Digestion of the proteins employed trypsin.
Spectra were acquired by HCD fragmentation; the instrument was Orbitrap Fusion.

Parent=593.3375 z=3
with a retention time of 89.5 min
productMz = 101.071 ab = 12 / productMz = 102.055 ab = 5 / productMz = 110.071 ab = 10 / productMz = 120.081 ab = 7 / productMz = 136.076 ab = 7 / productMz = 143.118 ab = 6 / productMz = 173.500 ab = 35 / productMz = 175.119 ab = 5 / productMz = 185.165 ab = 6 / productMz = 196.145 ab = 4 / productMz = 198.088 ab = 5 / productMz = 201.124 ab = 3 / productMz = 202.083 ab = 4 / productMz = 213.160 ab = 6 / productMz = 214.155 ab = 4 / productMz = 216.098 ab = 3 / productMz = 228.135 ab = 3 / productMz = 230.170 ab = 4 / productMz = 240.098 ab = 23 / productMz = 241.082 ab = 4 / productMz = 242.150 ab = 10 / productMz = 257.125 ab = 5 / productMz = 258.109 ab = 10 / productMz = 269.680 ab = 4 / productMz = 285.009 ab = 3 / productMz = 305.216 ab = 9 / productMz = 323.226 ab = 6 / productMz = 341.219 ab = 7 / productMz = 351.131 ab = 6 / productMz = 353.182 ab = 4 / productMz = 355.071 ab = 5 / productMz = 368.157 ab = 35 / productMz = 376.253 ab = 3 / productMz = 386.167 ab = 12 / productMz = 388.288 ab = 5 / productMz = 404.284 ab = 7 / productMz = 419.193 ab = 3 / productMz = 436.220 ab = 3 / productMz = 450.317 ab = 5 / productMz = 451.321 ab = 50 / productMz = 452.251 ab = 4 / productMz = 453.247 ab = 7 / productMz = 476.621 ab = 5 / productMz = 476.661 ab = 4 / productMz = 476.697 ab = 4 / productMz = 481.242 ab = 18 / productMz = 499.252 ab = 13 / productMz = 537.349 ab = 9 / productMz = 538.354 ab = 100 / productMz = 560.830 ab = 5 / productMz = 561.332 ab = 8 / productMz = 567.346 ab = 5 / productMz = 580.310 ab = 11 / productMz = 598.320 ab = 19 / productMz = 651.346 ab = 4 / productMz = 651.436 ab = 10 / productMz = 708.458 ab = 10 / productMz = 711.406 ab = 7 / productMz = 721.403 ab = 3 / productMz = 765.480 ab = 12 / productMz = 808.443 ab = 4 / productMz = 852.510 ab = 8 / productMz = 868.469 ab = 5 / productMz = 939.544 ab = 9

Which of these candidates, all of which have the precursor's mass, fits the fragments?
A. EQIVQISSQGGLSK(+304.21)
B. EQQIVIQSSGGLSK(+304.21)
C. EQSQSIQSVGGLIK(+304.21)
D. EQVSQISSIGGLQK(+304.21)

B fits best. Matched b and y ions stand at 9 for A, 13 for B, 2 for C and 3 for D.

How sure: high
Ion assignments: y1 at 451.32, y2 at 538.35, y2(2+) at 269.68, y3 at 651.44, y4 at 708.46, y5 at 765.48, y6 at 852.51, y7 at 939.54, b2 at 258.11, b3 at 386.17, b4 at 499.25, b5 at 598.32, b6 at 711.41, b2-18 at 240.10, b2-17 at 241.08, b3-18 at 368.16, b4-18 at 481.24, b5-18 at 580.31, a1 at 102.06, int IV-28 at 185.17, int QS-18 at 198.09, int LS at 201.12, int SGG at 202.08, int IV at 213.16, int QI-28 at 214.16, int QS at 216.10, int GGL at 228.14, int QI at 242.15, int QQ at 257.13, int QIV at 341.22, Imm-Q at 101.07, tag ion at 305.22